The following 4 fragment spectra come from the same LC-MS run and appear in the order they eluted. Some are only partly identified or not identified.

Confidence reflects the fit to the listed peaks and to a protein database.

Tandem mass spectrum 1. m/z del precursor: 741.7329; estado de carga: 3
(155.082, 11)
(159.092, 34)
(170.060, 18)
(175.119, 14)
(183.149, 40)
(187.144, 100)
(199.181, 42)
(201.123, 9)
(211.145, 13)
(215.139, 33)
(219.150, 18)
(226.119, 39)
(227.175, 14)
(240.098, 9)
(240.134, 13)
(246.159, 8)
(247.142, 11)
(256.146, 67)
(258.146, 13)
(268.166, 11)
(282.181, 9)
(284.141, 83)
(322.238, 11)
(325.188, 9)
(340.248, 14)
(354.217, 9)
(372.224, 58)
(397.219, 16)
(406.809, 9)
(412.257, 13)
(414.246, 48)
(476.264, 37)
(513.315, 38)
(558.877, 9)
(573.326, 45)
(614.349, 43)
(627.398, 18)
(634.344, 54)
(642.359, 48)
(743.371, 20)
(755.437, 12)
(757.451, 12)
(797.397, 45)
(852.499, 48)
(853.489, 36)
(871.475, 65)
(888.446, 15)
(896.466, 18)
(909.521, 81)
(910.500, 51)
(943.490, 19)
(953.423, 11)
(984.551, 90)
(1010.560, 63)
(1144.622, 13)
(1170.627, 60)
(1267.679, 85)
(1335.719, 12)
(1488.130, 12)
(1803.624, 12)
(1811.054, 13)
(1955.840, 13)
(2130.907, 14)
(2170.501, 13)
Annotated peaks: 175.119: y1 | 246.159: y2 | 414.246: y4 | 513.315: y5 | 642.359: y6 | 755.437: y7 | 852.499: y8 | 909.521: y9 | 1010.560: y10 | 888.446: b8 | 397.219: y4-NH3 | 896.466: b17-NH3(2+) | 240.134: int. PAA | 258.146: int. VTG | 268.166: int. GPI | 282.181: int. PLA | 325.188: int. PQV
Call: YEKPLAEGPQVTGPIEVPAAR picked at isotope +1
Chance of being right: 0.85
Next best: none close
Modifications: none; Cleavages seen: 10 of 20; From protein: Cysteine-rich protein 2 (CRIP2, P52943); Order not shown by the fragments: Y1-G8, P9-V11, P18-A19

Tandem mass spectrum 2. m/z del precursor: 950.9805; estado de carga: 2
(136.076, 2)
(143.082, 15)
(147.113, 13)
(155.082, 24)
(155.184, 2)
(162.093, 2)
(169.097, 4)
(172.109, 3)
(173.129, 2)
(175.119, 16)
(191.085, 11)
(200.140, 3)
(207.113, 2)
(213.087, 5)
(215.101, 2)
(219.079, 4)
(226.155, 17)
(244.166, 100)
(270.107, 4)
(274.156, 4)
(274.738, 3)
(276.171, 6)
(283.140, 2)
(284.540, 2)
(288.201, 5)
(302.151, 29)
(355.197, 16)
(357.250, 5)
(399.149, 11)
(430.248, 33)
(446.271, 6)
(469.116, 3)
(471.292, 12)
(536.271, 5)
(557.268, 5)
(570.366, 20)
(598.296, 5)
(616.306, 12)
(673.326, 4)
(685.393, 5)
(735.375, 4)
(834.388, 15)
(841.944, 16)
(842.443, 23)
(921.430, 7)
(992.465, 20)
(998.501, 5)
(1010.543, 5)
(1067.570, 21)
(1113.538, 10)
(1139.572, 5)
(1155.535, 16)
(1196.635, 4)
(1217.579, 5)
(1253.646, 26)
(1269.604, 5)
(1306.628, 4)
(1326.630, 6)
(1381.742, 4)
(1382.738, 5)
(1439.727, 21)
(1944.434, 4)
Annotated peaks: 147.113: y1 | 244.166: y2 | 357.250: y3 | 471.292: y4 | 570.366: y5 | 685.393: y6 | 1010.543: y9 | 1067.570: y10 | 1196.635: y11 | 1253.646: y12 | 1381.742: y13 | 841.944: y16(2+) | 219.079: b2 | 834.388: b8 | 226.155: y2-H2O | 191.085: a2 | 302.151: int. PGF | 430.248: int. PGFK | 842.443: y16(2+) iso1 | 1382.738: y13 iso1
Call: SMPGFKGEGPEVDVNLPK
Chance of being right: 0.99
Next best: none close
Modifications: none; Cleavages seen: 12 of 17; From protein: Neuroblast differentiation-associated protein AHNAK (AHNAK, Q09666); Order not shown by the fragments: S1-M2, P3-F5, P10-V12

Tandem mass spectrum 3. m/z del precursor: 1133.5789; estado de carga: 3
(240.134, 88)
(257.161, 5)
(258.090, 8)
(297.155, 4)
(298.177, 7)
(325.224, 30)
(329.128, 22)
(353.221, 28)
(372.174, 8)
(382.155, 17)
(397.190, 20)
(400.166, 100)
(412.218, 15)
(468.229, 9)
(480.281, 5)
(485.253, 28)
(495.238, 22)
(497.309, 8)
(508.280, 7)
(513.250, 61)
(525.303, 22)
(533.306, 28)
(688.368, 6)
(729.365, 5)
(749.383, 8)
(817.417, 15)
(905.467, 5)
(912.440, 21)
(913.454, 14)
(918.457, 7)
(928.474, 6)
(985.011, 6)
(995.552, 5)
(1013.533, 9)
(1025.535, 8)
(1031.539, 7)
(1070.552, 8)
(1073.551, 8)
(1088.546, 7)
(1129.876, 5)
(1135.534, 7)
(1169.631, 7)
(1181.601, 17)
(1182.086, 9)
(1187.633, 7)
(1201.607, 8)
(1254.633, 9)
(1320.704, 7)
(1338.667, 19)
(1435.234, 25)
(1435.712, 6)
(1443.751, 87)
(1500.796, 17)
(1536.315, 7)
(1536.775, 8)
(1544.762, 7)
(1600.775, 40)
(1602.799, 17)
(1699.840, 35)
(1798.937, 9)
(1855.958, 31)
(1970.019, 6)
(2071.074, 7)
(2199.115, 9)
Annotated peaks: 533.306: y4 | 749.383: y6 | 912.440: y7 | 1025.535: y8 | 1254.633: y10 | 928.474: y17(2+) | 985.011: y18(2+) | 2199.115: y20 | 1181.601: y21(2+) | 1338.667: y24(2+) | 1443.751: y26(2+) | 258.090: b2 | 329.128: b3 | 400.166: b4 | 513.250: b5 | 1600.775: b15 | 1798.937: b17 | 1855.958: b18 | 1435.234: y26-NH3(2+) | 382.155: b4-H2O | 495.238: b5-H2O | 485.253: a5 | 240.134: int. PAA | 298.177: int. PLS | 353.221: int. PAAL | 412.218: int. PLSN | 525.303: int. PLSNL | 688.368: int. PLSNLY
Call: C[Carbamidomethyl]PAALPLSNLYETLGVVGSTTTQLYTDRTEK
Chance of being right: 0.99
Next best: none close
Modifications: carbamidomethylation on C1; Cleavages seen: 17 of 30; From protein: Transforming growth factor-beta-induced protein ig-h3 (TGFBI, Q15582); Order not shown by the fragments: C1-P2, P6-L7, S8-L10, E12-T13, S19-T21, T22-Q23, T26-D27, R28-K31

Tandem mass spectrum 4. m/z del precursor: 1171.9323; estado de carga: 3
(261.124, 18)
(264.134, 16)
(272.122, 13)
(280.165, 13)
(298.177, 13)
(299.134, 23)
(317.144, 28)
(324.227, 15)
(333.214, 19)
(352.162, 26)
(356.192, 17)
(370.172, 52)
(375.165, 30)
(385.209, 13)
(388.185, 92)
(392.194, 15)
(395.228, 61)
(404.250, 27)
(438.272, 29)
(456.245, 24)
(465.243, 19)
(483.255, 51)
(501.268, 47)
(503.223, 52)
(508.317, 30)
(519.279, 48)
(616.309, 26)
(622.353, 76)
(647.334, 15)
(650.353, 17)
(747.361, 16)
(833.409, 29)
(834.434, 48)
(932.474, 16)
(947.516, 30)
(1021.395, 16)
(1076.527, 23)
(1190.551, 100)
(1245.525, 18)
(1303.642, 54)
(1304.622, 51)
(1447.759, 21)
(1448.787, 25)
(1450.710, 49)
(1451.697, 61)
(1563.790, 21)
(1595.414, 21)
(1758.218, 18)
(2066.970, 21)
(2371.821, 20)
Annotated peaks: 333.214: y3 | 404.250: y4 | 519.279: y5 | 647.334: y6 | 833.409: y7 | 1190.551: y10 | 1303.642: y11 | 1450.710: y12 | 1563.790: y13 | 317.144: b4 | 388.185: b5 | 501.268: b6 | 1447.759: b15 | 299.134: b4-H2O | 370.172: b5-H2O | 483.255: b6-H2O | 261.124: int. PY | 280.165: int. LPS-H2O | 298.177: int. LPS | 324.227: int. PIL | 356.192: int. NQL | 375.165: int. PYN | 395.228: int. LPSP | 438.272: int. PILN | 503.223: int. PYNQ | 508.317: int. PSPIL | 616.309: int. PYNQL | 622.353: int. PSPILN | 650.353: int. PILNPD
Call: SSAAALPSPILNPDIPYNQLFINNEWQDAVSK picked at isotope +1
Chance of being right: 0.80
Next best: none close

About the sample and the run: In terms of species, the sample is from Homo sapiens. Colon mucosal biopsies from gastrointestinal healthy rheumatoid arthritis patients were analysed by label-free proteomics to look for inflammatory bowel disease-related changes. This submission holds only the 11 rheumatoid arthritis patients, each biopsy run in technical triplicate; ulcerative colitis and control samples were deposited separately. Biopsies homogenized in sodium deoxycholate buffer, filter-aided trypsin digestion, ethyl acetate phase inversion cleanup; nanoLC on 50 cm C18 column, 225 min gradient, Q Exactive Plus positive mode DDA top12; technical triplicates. The sample: material: colon mucosa biopsy; clinical group: rheumatoid arthritis, gastrointestinal healthy; method: label-free LC-MS/MS, Q Exactive Plus, positive DDA. Fragmentation technique: HCD.